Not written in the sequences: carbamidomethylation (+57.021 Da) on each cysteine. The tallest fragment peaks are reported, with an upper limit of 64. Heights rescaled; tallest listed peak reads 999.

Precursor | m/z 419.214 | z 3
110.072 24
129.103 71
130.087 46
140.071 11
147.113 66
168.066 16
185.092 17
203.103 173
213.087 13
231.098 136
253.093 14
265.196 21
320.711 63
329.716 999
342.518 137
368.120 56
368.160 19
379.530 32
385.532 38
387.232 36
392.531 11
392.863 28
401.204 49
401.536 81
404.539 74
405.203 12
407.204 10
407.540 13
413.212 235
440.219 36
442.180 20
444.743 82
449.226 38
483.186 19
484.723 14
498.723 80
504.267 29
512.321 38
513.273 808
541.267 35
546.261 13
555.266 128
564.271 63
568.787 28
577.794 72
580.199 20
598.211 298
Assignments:
147.11	y(1) +K
265.20	y(4)^2 +RLL
329.72	y(5)^2 +E
387.23	y(6)^2 +D
444.74	y(7)^2 +D
513.27	y(8)^2 +H
342.52	y(8)^3
577.79	y(9)^2 +E
385.53	y(9)^3
231.10	b(2) +TE
368.16	b(3) +H
483.19	b(4) +D
598.21	b(5) +D
442.18	b(7)^2 +ER
498.72	b(8)^2 +L
555.27	b(9)^2 +L
129.10	y(1)-18
130.09	y(1)-17
320.71	y(5)-18^2
504.27	y(8)-18^2
568.79	y(9)-18^2
213.09	b(2)-18
580.20	b(5)-18
546.26	b(9)-18^2
203.10	a(2)
413.21	p-18^3
253.09	internal-HD
368.12	internal-HDD
512.32	internal-ERLL
110.07	H immonium
Sequence: TEHDDERLLK (very high, 99%)
Elemental formula: C52H86N16O20; Intensity explained: 87%; Bond coverage: 9 of 9; Neutral mass: 1254.620 Da

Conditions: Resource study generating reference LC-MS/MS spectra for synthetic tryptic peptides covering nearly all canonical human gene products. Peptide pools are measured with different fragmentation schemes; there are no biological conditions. Conditions of this sample: run type: standard. Fragment ions were generated by HCD. No biological sample was used; the peptides were synthesised.